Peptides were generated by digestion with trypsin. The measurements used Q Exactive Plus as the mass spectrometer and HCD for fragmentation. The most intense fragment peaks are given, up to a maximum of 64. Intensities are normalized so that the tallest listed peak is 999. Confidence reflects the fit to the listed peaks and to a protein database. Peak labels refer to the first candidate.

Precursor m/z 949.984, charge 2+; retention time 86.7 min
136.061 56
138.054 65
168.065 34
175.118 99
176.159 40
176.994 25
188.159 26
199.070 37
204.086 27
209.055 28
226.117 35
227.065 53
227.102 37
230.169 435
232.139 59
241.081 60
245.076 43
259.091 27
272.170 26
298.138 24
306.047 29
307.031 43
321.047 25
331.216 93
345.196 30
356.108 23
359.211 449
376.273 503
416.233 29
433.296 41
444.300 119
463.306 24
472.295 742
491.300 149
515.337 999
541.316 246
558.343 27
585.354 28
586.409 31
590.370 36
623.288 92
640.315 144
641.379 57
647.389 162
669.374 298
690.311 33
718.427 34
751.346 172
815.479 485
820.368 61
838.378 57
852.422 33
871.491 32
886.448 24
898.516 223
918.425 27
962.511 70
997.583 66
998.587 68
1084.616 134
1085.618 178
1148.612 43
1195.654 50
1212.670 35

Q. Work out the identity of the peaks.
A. y1+ +K[TMT6plex] at 376.273 | y2+ +D at 491.300 | y3+ +V at 590.370 | y4+ +G at 647.389 | y5+ +A at 718.427 | y6+ +P at 815.479 | y7+ +M[Oxidation] at 962.511 | y9+ +SV at 1148.612 | b1+ +[TMT6plex]-E at 359.211 | b2+ +L at 472.295 | b3+ +C[Trioxidation] at 623.288 | b4+ +Q at 751.346 | b5+ +S at 838.378 | y7-CH4SO+ at 898.516 | y8-CH4SO+ at 997.583 | y9-CH4SO+ at 1084.616 | y10-CH4SO+ at 1212.670 | b5-H2O+ at 820.368 | a1+ at 331.216 | a2+ at 444.300 | internal PAG at 226.117 | tag ion at 230.169 | y8-CH4SO+ isotope at 998.587 | y9-CH4SO+ isotope at 1085.618

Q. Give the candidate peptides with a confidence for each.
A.
  [TMT6plex]-ELC[Trioxidation]QSVM[Oxidation]PAGVDK[TMT6plex]: highly likely, 90%

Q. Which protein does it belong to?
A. Nuclear pore complex protein Nup205 (NUP205, Q92621), residues 1853 to 1865.

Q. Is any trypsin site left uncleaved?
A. None present.